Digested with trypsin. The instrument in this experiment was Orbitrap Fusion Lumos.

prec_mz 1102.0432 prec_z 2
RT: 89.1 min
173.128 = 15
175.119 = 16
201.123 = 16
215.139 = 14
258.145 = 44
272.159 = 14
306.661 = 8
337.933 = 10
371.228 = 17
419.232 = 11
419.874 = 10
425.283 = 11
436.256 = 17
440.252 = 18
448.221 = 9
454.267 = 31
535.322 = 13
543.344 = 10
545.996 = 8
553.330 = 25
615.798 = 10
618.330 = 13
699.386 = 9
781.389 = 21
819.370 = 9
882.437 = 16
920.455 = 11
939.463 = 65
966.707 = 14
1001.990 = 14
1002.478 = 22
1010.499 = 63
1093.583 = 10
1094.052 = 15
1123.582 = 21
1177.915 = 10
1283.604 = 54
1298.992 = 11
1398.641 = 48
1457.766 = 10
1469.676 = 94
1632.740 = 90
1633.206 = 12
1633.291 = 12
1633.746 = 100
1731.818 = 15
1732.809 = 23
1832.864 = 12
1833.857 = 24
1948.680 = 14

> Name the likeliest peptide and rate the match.
SLGLTVYADC[Carbamidomethyl]LAGTYSGGNKR [0.99]

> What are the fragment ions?
175.119,y1
618.330,y6
781.389,y7
882.437,y8
939.463,y9
1010.499,y10
1123.582,y11
1283.604,y12
1398.641,y13
1469.676,y14
1632.740,y15
1731.818,y16
1832.864,y17
1001.990,y19^2
201.123,b2
258.145,b3
371.228,b4
454.267,b5-18
553.330,b6-18
173.128,a2
215.139,int. LT
272.159,int. GLT
1633.746,y15 isotope
1732.809,y16 isotope
1833.857,y17 isotope

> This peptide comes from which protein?
Retinal-specific phospholipid-transporting ATPase ABCA4 (ABCA4, P78363), residues 2057 to 2077.

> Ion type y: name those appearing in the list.
y1, y6, y7, y8, y9, y10, y11, y12, y13, y14, y15, y16, y17 and y19.

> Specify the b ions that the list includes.
b2, b3 and b4.